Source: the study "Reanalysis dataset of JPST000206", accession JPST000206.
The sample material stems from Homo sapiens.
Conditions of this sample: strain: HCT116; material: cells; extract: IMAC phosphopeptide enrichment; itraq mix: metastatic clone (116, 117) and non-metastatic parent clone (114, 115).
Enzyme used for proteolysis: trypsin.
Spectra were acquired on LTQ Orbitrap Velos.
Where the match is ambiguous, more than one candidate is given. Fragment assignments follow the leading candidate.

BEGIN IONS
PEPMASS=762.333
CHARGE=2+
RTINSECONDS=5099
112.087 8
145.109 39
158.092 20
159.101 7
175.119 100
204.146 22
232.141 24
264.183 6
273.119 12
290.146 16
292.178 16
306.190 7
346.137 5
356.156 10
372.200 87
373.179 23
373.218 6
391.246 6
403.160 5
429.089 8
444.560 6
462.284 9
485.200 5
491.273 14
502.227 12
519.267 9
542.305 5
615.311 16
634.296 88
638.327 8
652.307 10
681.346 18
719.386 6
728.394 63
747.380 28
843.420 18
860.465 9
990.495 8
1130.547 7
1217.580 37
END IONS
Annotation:
mz,ion
112.087,R-NH3 immonium
145.109,tag ion
158.092,y1-NH3
175.119,y1
204.146,a1
232.141,b1
273.119,y2-NH3
290.146,y2
372.200,b3-H3PO4
373.179,y3-CH4SO
502.227,y4-CH4SO
519.267,b4-H3PO4
615.311,y5-CH4SO
634.296,b5-H3PO4
728.394,y6-CH4SO
747.380,b6-H3PO4
843.420,y7-CH4SO
860.465,b7-H3PO4
990.495,y8-CH4SO
Proposed peptides:
  (itraq4)-SGT(ph)FDLLEM(ox)DR (confidence 0.98)
Molecular formula: C58[13C]3H99N15[15N]O25PS; Monoisotopic mass: 1522.6497 Da; Bond coverage: 3 of 10; Protein: 4'-phosphopantetheine phosphatase (PANK4, Q9NVE7); Position in protein: 404-414; Protein's organism: Homo sapiens; Measured neutral mass: 1522.651 Da